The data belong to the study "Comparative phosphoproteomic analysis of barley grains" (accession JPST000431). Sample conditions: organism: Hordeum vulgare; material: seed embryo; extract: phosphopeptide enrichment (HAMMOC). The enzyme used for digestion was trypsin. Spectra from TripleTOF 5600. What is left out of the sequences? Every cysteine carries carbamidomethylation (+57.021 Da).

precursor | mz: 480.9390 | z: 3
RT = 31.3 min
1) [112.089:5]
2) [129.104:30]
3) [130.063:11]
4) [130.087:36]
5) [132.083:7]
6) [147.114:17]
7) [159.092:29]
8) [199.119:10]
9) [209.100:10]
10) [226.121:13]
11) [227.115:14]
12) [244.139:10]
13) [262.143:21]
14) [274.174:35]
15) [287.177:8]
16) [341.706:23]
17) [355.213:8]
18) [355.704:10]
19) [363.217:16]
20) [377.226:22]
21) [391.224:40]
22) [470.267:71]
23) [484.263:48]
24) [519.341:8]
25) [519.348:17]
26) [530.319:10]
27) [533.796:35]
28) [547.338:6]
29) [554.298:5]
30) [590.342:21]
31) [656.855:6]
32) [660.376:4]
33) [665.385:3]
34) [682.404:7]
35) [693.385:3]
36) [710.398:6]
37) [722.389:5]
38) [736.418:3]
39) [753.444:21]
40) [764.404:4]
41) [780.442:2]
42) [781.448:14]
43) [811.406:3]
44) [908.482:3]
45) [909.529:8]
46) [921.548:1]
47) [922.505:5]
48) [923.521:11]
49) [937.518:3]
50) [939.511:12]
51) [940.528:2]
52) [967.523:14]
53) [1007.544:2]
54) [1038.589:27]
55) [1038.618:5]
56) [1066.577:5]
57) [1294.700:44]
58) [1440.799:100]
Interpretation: RSFK(+28.03)YAWVLDK
Chance of being right: 85%
Formula: C70H105N17O16; Mass error: +1.8 ppm; Explained intensity: 70%; Observed mass: 1439.795 Da; Residues whose order the peaks leave open: R1-S2, F3-K4
Fragment ions: 129.104 = y(1)-H2O+, 130.087 = y(1)-NH3+, 147.114 = y(1)+, 159.092 = imm. W, 227.115 = b(2)-NH3+, 244.139 = b(2)+, 262.143 = y(2)+, 274.174 = b(4)++, 355.704 = b(5)++, 363.217 = a(3)+, 391.224 = b(6)++, 484.263 = b(7)++, 519.341 = a(4)+, 530.319 = b(4)-NH3+, 533.796 = b(8)++, 547.338 = b(4)+, 554.298 = SFK(+28.03)Y internal, 590.342 = b(9)++, 660.376 = y(5)+, 682.404 = a(5)+, 693.385 = b(5)-NH3+, 710.398 = b(5)+, 753.444 = a(6)+, 764.404 = b(6)-NH3+, 781.448 = b(6)+, 967.523 = b(7)+, 1038.589 = a(8)+, 1066.577 = b(8)+, 1294.700 = b(10)+, 1440.799 = prec+